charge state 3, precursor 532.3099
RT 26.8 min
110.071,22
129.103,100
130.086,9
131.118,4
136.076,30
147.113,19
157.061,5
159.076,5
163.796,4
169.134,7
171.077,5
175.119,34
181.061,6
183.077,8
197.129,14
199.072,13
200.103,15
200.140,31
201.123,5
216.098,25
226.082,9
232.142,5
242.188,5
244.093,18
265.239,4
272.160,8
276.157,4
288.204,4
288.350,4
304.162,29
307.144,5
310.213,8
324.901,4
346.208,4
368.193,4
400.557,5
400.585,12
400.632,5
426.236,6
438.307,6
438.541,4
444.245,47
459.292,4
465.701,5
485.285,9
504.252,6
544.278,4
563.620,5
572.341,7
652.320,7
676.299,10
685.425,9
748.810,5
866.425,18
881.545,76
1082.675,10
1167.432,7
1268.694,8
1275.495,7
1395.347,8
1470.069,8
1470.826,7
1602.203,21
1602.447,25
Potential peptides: {"NESAIAKPVLKPAEK": 0.99}
Cleavages seen: 7 of 14
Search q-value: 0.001
Taxon: Schistosoma mansoni
What each peak is:
147.113 y1
276.157 y2
444.245 y4
572.341 y5
685.425 y6
881.545 y8
244.093 b2
129.103 y1-H2O
130.086 y1-NH3
426.236 y4-H2O
226.082 b2-H2O
216.098 a2
272.160 int(SAI)
310.213 int(PVL)
438.307 int(KPVL)

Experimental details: The sample material stems from Schistosoma mansoni. Sample conditions: material: esophageal fragment; time: adult, 45 days after mouse infection. Protein cleavage by trypsin.